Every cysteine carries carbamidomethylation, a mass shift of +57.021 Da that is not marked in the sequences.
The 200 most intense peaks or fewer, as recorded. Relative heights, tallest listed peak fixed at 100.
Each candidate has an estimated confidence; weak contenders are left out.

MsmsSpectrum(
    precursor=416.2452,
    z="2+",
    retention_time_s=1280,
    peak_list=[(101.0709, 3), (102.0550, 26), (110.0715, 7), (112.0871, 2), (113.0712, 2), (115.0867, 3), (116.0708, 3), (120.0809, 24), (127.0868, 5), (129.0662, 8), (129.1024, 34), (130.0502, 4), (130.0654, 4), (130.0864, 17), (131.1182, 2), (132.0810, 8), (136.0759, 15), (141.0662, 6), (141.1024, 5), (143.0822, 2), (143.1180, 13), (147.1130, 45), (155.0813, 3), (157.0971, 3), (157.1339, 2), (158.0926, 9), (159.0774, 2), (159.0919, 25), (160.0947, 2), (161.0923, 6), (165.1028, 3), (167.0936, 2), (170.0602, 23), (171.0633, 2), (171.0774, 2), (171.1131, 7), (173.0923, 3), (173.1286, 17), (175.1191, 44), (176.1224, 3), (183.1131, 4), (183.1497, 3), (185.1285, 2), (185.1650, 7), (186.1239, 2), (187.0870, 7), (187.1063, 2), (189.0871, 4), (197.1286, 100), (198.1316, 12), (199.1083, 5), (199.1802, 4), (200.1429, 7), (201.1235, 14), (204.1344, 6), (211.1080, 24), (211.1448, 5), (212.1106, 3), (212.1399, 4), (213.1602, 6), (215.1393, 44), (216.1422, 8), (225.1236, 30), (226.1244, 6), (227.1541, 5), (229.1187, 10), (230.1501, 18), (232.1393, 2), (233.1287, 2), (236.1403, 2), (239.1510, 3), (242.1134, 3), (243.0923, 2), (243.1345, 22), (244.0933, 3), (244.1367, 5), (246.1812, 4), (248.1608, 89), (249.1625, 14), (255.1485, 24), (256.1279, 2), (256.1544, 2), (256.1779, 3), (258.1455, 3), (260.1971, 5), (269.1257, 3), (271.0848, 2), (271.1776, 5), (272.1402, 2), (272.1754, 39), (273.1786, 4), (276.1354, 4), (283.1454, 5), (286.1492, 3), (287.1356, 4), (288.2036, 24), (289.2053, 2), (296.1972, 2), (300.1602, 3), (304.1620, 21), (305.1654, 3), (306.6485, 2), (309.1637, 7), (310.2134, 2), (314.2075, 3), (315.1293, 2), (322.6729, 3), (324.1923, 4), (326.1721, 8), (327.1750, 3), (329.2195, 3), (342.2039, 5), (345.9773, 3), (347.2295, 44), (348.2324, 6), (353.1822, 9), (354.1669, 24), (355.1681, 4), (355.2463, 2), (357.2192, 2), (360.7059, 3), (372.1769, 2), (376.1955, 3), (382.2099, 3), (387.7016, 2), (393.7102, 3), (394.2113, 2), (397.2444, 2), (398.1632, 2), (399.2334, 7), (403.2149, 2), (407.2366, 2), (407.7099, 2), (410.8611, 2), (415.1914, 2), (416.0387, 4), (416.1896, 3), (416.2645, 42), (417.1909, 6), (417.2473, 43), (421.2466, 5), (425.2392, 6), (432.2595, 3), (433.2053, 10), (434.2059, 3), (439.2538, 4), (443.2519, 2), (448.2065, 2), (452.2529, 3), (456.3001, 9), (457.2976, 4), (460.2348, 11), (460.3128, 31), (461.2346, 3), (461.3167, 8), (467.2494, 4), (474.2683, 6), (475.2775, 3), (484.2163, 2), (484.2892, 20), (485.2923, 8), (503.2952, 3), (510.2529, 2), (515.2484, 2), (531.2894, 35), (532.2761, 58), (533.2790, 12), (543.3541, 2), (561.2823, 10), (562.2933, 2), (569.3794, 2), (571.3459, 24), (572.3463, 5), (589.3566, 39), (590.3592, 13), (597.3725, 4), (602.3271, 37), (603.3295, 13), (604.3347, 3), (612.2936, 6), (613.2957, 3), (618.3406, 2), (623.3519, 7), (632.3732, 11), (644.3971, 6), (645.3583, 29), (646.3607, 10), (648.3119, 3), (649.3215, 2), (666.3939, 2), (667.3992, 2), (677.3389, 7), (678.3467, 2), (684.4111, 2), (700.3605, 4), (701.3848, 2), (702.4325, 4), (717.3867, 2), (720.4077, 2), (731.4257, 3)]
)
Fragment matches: [(147.1130, "y1"), (248.1608, "y2"), (347.2295, "y3"), (460.3128, "y4"), (589.3566, "y5"), (243.1345, "b2"), (372.1769, "b3"), (129.1024, "y1-H2O"), (130.0864, "y1-NH3"), (230.1501, "y2-H2O"), (329.2195, "y3-H2O"), (571.3459, "y5-H2O"), (225.1236, "b2-H2O"), (354.1669, "b3-H2O"), (467.2494, "b4-H2O"), (102.0550, "a1"), (215.1393, "a2"), (407.2366, "p-H2O²⁺"), (296.1972, "int LVT-H2O"), (314.2075, "int LVT"), (324.1923, "int ELV-H2O"), (342.2039, "int ELV"), (443.2519, "int ELVT"), (216.1422, "a2+i"), (226.1244, "b2-H2O+i"), (244.1367, "b2+i"), (249.1625, "y2+i"), (348.2324, "y3+i"), (355.1681, "b3-H2O+i"), (461.3167, "y4+i"), (572.3463, "y5-H2O+i"), (590.3592, "y5+i")]
Top candidate: ELELVTK, 0.99
Monoisotopic mass: 830.4749 Da
Bond coverage: 5 of 6
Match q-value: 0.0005
Observed mass: 830.476 Da
Order taken from the database: E1-L2

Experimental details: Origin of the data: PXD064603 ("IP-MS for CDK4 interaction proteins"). Source species: Homo sapiens. Experimental condition: strain: HEK-293T; material: cells; genotype: Flag-CDK4 overexpression; treatment: anti-Flag immunoprecipitation; time: 48 h after transfection; extract: Flag M2-agarose pull-down, SDS-PAGE. The proteins had been digested by trypsin. Run on Orbitrap Fusion Lumos, fragmented with HCD.